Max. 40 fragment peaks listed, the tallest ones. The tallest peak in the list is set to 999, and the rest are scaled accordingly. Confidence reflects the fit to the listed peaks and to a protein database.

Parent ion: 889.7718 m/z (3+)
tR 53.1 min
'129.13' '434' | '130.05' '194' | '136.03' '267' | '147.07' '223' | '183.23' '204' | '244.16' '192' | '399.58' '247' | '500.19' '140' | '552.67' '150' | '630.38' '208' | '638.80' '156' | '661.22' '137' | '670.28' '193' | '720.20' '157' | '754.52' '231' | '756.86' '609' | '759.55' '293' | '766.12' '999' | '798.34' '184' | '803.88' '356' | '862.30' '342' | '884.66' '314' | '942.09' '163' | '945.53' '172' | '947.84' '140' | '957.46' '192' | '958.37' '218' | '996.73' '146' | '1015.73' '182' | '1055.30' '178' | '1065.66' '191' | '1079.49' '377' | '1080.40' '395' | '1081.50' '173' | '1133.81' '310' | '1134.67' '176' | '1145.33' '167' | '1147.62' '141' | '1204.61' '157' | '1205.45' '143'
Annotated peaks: 147.07 = y1 +K, 754.52 = y6, 862.30 = y13++, 661.22 = b6, 798.34 = b7 +H, 399.58 = b7++, 945.53 = b8 +F, 630.38 = b10++ +WQ, 759.55 = b12++ +EE, 957.46 = b15++ +HQM, 638.80 = b15+++, 1079.49 = b17++ +PF, 720.20 = b17+++, 766.12 = b18+++ +H, 1204.61 = b19++ +L, 129.13 = a1, 136.03 = imm. Y
Putative peptide: RGGLNYHFWQEEHQMPFHLLK (confidence 0.99)
Modified residues: none
Molecular formula: C124H175N35O30S
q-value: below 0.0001

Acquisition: The sample was prepared from Xenopus laevis. Sample details: material: egg extract; extract: biotinylated H3.3 N-terminal tail peptide pull-down, streptavidin beads. Cleavage enzyme: trypsin. Acquisition: HCD on Orbitrap Fusion. Fragments were measured at unit resolution, so match them within 0.5 m/z.